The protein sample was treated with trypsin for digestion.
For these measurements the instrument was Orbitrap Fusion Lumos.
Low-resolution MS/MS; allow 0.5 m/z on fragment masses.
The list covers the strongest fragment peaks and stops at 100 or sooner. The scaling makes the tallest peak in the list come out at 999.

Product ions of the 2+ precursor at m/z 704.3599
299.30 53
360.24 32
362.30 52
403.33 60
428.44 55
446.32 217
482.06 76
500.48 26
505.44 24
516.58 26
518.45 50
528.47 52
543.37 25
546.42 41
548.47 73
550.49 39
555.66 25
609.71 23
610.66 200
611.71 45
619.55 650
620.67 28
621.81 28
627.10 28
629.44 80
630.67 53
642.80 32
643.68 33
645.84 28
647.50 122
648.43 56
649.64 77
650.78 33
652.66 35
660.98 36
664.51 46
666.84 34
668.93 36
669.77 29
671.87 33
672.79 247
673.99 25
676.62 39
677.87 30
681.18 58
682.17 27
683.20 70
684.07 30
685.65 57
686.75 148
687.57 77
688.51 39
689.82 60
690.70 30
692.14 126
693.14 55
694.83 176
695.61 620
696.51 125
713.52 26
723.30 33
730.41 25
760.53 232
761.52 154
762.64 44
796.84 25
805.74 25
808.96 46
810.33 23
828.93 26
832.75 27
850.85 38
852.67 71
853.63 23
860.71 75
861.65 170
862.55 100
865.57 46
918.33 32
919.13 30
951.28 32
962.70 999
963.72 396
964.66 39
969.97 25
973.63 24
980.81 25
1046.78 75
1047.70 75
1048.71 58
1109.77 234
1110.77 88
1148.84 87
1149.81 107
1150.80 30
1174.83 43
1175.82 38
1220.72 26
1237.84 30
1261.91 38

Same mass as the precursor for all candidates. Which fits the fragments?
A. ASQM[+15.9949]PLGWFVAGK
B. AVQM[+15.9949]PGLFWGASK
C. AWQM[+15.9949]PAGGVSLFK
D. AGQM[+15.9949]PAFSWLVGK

Selected: B, AVQM[+15.9949]PGLFWGASK.

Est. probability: 99%
Fragment matches: 299.30 (b3) | 362.30 (y4) | 428.44 (b4-H2O) | 446.32 (b4) | 543.37 (b5) | 548.47 (y5) | 610.66 (y11-H2O++) | 619.55 (y11++) | 713.52 (b7) | 860.71 (b8) | 865.57 (y8) | 962.70 (y9) | 963.72 (y9 13C) | 1046.78 (b9) | 1109.77 (y10) | 1110.77 (y10 13C) | 1174.83 (b11) | 1175.82 (b11 13C) | 1220.72 (y11-NH3) | 1237.84 (y11) | 1261.91 (b12)